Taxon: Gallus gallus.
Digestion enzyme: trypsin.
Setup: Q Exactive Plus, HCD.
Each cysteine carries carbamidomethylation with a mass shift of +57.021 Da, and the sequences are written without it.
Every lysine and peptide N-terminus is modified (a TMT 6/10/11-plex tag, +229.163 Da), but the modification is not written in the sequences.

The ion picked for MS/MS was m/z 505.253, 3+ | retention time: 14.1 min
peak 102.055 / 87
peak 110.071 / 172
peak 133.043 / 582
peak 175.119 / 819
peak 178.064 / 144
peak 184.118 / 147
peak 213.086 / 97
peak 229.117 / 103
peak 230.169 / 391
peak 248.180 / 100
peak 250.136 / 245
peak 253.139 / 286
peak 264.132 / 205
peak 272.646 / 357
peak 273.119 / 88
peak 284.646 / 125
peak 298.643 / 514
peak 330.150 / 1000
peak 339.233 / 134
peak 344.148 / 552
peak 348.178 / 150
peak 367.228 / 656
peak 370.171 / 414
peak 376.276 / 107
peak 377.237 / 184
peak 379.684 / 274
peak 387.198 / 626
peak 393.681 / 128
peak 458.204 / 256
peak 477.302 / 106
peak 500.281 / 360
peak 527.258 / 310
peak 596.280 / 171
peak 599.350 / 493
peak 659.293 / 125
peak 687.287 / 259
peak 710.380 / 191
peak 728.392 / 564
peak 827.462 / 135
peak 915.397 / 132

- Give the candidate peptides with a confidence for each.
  {"HCCVEVLPDR": "99%"}

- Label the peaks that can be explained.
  [(102.055, "E immonium"), (110.071, "H immonium"), (133.043, "C(cam) immonium"), (175.119, "y1"), (184.118, "b1²⁺"), (213.086, "int(PD)"), (229.117, "int(VE)"), (230.169, "intact tag"), (264.132, "b2²⁺"), (273.119, "y2-NH3"), (339.233, "a1"), (344.148, "b3²⁺"), (367.228, "b1"), (370.171, "y3-NH3"), (387.198, "y3"), (393.681, "b4²⁺"), (458.204, "b5²⁺"), (500.281, "y4"), (527.258, "b2"), (599.350, "y5"), (659.293, "a3"), (687.287, "b3"), (710.380, "y6-H2O"), (728.392, "y6"), (827.462, "y7"), (915.397, "b5")]

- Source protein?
  DEF6 guanine nucleotide exchange factor (DEF6, A0A8V1A6R2), residues 272 to 281.

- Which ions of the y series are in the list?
  y1, y3, y4, y5, y6 and y7.

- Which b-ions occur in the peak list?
  b1, b2, b3, b4 and b5.

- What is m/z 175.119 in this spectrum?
  m/z 175.119 = y1; the last residue (R), charge 1+.